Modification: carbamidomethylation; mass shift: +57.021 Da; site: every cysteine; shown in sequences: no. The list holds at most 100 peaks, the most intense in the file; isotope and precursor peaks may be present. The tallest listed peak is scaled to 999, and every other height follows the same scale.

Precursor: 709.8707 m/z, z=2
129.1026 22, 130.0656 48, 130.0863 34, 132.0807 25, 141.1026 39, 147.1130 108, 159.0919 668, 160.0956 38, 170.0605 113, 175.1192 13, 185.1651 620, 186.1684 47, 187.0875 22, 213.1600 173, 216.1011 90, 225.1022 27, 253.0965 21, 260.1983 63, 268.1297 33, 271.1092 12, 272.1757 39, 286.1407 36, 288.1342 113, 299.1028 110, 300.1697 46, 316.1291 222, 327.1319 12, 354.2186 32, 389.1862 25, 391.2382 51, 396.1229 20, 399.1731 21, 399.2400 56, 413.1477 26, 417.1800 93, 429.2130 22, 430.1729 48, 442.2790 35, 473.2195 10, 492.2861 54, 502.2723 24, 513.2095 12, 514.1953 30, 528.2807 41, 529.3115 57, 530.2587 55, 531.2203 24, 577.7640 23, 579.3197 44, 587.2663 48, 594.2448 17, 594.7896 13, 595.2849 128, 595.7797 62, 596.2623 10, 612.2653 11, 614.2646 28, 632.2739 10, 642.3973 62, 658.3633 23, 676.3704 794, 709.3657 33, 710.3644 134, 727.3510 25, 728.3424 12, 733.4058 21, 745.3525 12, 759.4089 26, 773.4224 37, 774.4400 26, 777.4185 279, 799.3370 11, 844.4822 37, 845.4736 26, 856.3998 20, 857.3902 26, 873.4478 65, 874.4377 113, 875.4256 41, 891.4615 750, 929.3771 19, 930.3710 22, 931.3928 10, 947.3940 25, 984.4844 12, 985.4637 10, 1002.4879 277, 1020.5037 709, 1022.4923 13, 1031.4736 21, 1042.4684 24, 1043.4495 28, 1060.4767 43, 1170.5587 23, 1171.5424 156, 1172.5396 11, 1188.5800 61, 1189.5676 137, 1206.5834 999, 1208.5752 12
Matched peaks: 147.1130 = y1 +K, 260.1983 = y2 +I, 391.2382 = y3 +M, 492.2861 = y4 +T, 579.3197 = y5 +S, 676.3704 = y6 +P, 777.4185 = y7 +T, 891.4615 = y8 +N, 1020.5037 = y9 +E, 1206.5834 = y10 +W, 213.1600 = b2 +VI, 399.2400 = b3 +W, 528.2807 = b4 +E, 129.1026 = y1-H2O, 130.0863 = y1-NH3, 658.3633 = y6-H2O, 759.4089 = y7-H2O, 873.4478 = y8-H2O, 874.4377 = y8-NH3, 1002.4879 = y9-H2O, 1188.5800 = y10-H2O, 1189.5676 = y10-NH3, 594.7896 = y10-H2O^2, 595.2849 = y10-NH3^2, 185.1651 = a2, 268.1297 = internal TPS-H2O, 272.1757 = internal IW-CO, 286.1407 = internal TPS, 288.1342 = internal WE-CO, 300.1697 = internal IW, 316.1291 = internal WE, 417.1800 = internal PSTM, 429.2130 = internal IWE, 430.1729 = internal WEN, 531.2203 = internal WENT, 159.0919 = imm. W, 160.0956 = imm. W+i, 186.1684 = a2+i
Likeliest peptide: VIWENTPSTMIK, almost certain, 99%
Chemical formula: C64H103N15O19S; Monoisotopic mass: 1417.7275 Da; Share of listed intensity explained: 78%; Protein match: Acyl-coenzyme A oxidase (LOC113496636, A0A7E5VTP0); Protein's organism: Trichoplusia ni; Residues the ladder does not order: V1-I2

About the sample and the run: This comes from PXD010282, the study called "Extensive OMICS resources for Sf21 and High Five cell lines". The study covers Spodoptera frugiperda and Trichoplusia ni. Digestion: trypsin. Fragment peaks have been charge-reduced to 1+ wherever their charge could be determined.